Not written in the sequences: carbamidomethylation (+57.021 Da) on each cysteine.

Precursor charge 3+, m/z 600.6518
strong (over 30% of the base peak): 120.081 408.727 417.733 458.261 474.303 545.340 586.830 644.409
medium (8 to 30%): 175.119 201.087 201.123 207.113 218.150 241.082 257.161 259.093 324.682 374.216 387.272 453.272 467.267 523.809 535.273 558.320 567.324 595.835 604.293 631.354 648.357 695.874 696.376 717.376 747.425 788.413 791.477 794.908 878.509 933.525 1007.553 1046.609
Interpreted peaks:
604.293 y6
717.376 y7
788.413 y8
218.150 y2
201.123 y2-NH3
Ranking:
1. VGNVTVEALEAIAEADAK (60%)

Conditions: Proteolytic enzyme: trypsin. Setup: Orbitrap Exploris 480, HCD.